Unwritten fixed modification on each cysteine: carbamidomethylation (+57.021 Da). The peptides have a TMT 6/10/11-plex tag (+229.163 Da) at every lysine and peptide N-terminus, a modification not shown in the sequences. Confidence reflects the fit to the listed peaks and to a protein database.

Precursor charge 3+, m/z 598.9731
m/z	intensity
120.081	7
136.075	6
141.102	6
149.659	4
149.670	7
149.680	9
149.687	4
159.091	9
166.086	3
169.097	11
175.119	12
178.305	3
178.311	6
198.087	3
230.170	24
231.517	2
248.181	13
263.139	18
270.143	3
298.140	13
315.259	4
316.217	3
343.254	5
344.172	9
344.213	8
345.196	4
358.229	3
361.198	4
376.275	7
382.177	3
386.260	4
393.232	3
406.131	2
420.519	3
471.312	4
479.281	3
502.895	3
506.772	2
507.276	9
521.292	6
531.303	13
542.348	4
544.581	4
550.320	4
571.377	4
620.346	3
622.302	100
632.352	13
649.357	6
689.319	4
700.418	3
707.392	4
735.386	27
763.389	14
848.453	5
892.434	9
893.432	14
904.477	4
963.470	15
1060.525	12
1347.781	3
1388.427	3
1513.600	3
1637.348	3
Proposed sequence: NYDIPAEMTGLWR (confident)
Mods: only the fixed ones | Theoretical neutral mass: 1793.8973 Da | Intensity explained: 62% | Protein: Chloride intracellular channel protein 5 (Clic5, Q8BXK9) | Location: 204-216 | Protein's organism: Mus musculus | Precursor neutral mass: 1793.897 Da
Identified fragments: 175.12 y1, 361.20 y2, 531.30 y4, 632.35 y5, 763.39 y6, 892.43 y7, 963.47 y8, 1060.53 y9, 344.21 b1, 507.28 b2, 622.30 b3, 735.39 b4, 344.17 y2-NH3, 316.22 a1, 479.28 a2, 707.39 a4, 141.10 internal PA-CO, 169.10 internal PA, 298.14 internal PAE, 136.08 imm. Y, 159.09 imm. W, 230.17 tag ion

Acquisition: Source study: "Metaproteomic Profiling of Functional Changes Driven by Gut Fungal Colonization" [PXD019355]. The sample was obtained from Mus musculus. Sample details: material: jejunal tissue. Digestion was done with trypsin. Fragment spectra were generated by HCD and measured on Orbitrap Fusion Lumos.